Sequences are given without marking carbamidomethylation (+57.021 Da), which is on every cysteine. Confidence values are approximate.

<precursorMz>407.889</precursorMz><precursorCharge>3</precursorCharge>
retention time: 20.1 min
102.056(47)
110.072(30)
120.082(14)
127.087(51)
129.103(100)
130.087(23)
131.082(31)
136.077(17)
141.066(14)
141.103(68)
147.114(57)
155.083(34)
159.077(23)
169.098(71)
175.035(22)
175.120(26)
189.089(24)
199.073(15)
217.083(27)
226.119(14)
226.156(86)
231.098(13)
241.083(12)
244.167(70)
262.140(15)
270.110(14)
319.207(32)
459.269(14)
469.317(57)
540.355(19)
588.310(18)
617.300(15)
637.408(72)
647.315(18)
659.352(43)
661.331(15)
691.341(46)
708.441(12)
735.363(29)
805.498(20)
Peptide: ASEEPAPAPKPK - 99%
Elemental formula: C54H88N14O18
Calculated monoisotopic mass: 1220.6401 Da
Explained intensity: 51%
Peptide ends: one end was not made by the enzyme
Fragment assignments: 102.056: imm E; 129.103: y1-H2O; 130.087: y1-NH3; 131.082: a2; 141.066: b2-H2O; 147.114: y1; 159.077: b2; 226.156: y2-H2O; 244.167: y2; 270.110: b3-H2O; 319.207: y6++; 469.317: y4; 540.355: y5; 637.408: y6; 708.441: y7; 805.498: y8

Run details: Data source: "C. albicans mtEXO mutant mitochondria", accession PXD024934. Source species: Candida albicans. Conditions of this sample: material: isolated mitochondria; extract: FASP trypsin digest. Enzyme: trypsin. Measured on LTQ Orbitrap Elite (HCD).